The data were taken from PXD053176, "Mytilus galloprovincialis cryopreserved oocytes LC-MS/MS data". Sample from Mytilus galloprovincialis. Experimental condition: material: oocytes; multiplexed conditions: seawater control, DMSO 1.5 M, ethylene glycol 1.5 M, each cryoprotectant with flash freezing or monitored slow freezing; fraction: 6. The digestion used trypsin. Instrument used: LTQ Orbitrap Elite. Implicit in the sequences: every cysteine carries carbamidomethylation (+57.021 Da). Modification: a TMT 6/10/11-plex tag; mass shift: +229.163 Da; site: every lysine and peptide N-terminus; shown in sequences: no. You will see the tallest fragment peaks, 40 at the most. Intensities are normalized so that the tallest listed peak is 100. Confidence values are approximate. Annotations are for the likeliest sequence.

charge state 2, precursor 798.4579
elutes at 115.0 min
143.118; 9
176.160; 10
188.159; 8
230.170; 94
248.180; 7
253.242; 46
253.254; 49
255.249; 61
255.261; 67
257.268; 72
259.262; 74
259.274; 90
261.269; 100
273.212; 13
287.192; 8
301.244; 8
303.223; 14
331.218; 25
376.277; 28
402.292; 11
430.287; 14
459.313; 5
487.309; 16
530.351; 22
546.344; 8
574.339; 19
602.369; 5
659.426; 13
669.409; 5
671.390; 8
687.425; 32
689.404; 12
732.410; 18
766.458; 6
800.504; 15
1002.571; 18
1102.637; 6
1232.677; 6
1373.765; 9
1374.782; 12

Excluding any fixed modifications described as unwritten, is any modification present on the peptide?
Yes, specifically oxidation on M10.

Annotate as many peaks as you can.
376.28	y1
331.22	b1
430.29	b2
487.31	b3
574.34	b4
687.43	b5
800.50	b6
1002.57	b8
530.35	y3-64
732.41	y5-64
1102.64	y9-64
669.41	b5-18
303.22	a1
402.29	a2
459.31	a3
546.34	a4
659.43	a5
766.46	precursor-64^2
230.17	cleaved tag

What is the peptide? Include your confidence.
TVGSLISDAM[Oxidation]K (0.99)